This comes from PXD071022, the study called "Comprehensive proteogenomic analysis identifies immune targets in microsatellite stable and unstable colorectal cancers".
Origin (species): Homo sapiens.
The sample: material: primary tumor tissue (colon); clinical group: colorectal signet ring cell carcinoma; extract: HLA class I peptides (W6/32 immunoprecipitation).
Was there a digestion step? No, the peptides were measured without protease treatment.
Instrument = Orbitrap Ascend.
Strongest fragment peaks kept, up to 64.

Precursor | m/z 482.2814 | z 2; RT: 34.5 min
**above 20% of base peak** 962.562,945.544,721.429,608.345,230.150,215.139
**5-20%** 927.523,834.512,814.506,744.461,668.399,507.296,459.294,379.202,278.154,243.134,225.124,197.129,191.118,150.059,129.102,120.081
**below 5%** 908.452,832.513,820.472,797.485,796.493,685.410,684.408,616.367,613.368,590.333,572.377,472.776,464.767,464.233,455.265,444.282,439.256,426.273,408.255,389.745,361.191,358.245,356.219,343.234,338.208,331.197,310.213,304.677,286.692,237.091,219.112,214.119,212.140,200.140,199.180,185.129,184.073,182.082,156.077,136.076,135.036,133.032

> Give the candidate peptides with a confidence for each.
{"ELITKTKM": 0.99}

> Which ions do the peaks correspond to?
150.059 (y1), 212.140 (internal-TK-H2O), 215.139 (a2), 225.124 (b2-H2O), 230.150 (internal-TK), 243.134 (b2), 278.154 (y2), 304.677 (y5^2+), 331.197 (internal-TKT), 338.208 (b3-H2O), 343.234 (internal-ITK), 356.219 (b3), 358.245 (internal-KTK), 361.191 (y3-H2O), 379.202 (y3), 439.256 (b4-H2O), 444.282 (internal-ITKT), 459.294 (internal-TKTK), 507.296 (y4), 590.333 (y5-H2O), 608.345 (y5), 668.399 (b6-H2O), 721.429 (y6), 796.493 (b7-H2O), 797.485 (b7-NH3), 814.506 (b7), 834.512 (y7)

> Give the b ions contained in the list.
b2, b3 and b7.

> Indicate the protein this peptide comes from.
DENN domain-containing protein 4C (DENND4C, Q5VZ89), residues 942 to 949.

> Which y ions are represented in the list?
y1, y2, y3, y4, y5, y6 and y7.